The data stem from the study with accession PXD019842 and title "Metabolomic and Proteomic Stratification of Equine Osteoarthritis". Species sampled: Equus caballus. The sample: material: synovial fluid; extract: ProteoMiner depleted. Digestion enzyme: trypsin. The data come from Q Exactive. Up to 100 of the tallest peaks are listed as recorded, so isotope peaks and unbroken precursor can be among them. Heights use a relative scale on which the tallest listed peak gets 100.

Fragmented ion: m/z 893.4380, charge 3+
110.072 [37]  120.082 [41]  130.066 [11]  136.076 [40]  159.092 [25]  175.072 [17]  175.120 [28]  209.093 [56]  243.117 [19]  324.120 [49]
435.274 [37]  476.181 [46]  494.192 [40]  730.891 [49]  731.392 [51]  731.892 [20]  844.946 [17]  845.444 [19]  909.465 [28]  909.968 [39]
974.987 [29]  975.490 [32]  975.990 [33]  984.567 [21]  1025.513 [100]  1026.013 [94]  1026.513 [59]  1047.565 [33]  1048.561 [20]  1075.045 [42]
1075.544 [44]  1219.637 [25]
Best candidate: EPDSTVTMELDAEC(cam)VPVVRDFIR
Posterior probability: 90%
Other possibilities: -
Mods: carbamidomethylation on C14; Elemental formula: C114H184N30O40S2; Monoisotopic mass: 2677.2728 Da; Mass error: +7.2 ppm; Share of listed intensity explained: 74%; Protein match: Galectin-3-binding protein (LGALS3BP, A0A3Q2I8H8); Protein positions: 188-210; Species: Equus caballus; Neutral mass: 2677.292 Da
Ions assigned:
175.120,y1
435.274,y3
730.891,y12^2
844.946,y14^2
909.465,y15^2
974.987,y16^2
1025.513,y17^2
1075.045,y18^2
984.567,y8-NH3
209.093,b2-H2O
324.120,b3-H2O
120.082,imm. F
731.392,y12^2 isotope
731.892,y12^2 2nd isotope
845.444,y14^2 isotope
909.968,y15^2 isotope
975.490,y16^2 isotope
975.990,y16^2 2nd isotope
1026.013,y17^2 isotope
1026.513,y17^2 2nd isotope
1075.544,y18^2 isotope